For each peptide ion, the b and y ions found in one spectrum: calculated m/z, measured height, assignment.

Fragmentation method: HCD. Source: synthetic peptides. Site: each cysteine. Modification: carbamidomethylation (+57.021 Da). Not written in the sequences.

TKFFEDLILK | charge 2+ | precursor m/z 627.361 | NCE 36
147.113	100	y1
230.150	38	b2
260.197	43	y2
377.218	17	b3
486.365	12	y4
877.503	48	y7
994.524	12	b8
1024.571	81	y8

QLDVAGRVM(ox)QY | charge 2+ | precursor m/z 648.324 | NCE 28
182.081	49	y1
242.150	21	b2
310.140	7	y2
357.177	24	b3
456.245	6	b4
557.787	7	b10^2
712.345	8	y5
740.405	6	b7
769.366	62	y6
840.403	100	y7
939.472	21	y8
986.509	8	b9
1054.499	86	y9
1167.583	8	y10

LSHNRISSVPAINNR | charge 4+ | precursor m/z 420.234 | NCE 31
175.119	24	y1
201.123	12	b2
258.648	3	y4^2
289.162	8	y2
304.667	3	b5^2
338.182	3	b3
342.693	12	y6^2
361.209	3	b6^2
403.205	100	y3
404.725	9	b7^2
448.241	40	b8^2
497.775	37	b9^2
516.289	39	y4
546.301	12	b10^2
581.820	10	b11^2
587.326	20	y5
608.326	2	b5
684.379	6	y6
895.474	8	b8
994.543	18	b9

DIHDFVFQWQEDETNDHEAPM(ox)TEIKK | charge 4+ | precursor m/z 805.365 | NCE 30
147.113	8	y1
275.208	17	y2
366.177	15	b3
388.292	10	y3
431.739	4	y7^2
437.708	5	b7^2
481.204	30	b4
501.738	2	b8^2
517.334	2	y4
594.777	4	b9^2
618.382	4	y5
628.273	54	b5
657.822	2	y11^2
714.843	4	y12^2
723.328	1	b11^2
727.341	100	b6
765.367	12	y13^2
829.888	11	y14^2
862.470	20	y7
874.409	40	b7
887.402	24	y15^2
933.507	16	y8
951.923	42	y16^2
952.908	22	b15^2
1002.468	54	b8
1015.952	16	y17^2
1062.550	5	y9
1108.992	16	y18^2
1188.547	7	b9
1199.609	6	y10

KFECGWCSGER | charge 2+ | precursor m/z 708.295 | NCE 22
175.119	24	y1
276.171	29	b2
405.213	37	b3
448.215	10	y4
565.244	8	b4
608.246	31	y5
644.248	47	y10^2
794.325	9	y6
808.345	22	b6
851.346	33	y7
1011.377	73	y8
1140.420	79	y9
1241.471	26	b10
1287.488	100	y10

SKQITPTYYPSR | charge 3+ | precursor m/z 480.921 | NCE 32
175.119	17	y1
180.106	11	y3^2
216.134	10	b2
261.637	4	y4^2
262.151	7	y2
279.666	7	b5^2
328.192	4	b6^2
344.193	8	b3
359.204	100	y3
378.716	1	b7^2
442.219	9	y7^2
457.277	10	b4
460.248	1	b8^2
492.743	1	y8^2
522.267	45	y4
558.325	12	b5
590.306	1	b10^2
655.377	1	b6
677.362	1	y11^2
685.330	36	y5
756.425	4	b7
786.378	14	y6
883.431	13	y7
919.488	4	b8
984.479	1	y8